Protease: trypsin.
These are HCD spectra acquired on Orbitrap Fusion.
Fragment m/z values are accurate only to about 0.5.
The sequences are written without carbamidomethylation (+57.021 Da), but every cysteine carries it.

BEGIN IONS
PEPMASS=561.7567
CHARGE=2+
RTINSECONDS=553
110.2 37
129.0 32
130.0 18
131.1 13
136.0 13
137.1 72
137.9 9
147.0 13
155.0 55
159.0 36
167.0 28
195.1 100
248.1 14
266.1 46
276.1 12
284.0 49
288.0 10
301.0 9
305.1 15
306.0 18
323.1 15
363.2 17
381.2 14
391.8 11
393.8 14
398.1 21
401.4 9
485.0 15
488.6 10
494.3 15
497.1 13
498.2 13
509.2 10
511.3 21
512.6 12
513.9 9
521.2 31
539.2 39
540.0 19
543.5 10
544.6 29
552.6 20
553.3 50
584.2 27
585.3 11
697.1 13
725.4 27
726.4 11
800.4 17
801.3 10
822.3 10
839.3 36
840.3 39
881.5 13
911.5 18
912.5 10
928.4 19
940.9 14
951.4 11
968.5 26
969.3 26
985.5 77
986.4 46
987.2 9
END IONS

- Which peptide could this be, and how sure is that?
  1) HGQSEWNEK[+8.0142] | 0.99

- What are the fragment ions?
  y1-H2O 137.1; y1 155.0; imm. W 159.0; a2 167.0; b2 195.1; y2 284.0; b3-H2O 305.1; b3-NH3 306.0; b3 323.1; y3-NH3 381.2; y3 398.1; b5-H2O 521.2; b5 539.2; b5 13C 540.0; precursor-H2O²⁺ 552.6; y4 584.2; y4 13C 585.3; b6 725.4; b6 13C 726.4; y6 800.4; y6 13C 801.3; b7-NH3 822.3; b7 839.3; y7 928.4; b8-NH3 951.4; b8 or y8-NH3 968.5; y8 985.5; y8 13C 986.4

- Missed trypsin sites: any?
  Missed cleavages: none.

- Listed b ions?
  b2, b3, b5, b6 and b7.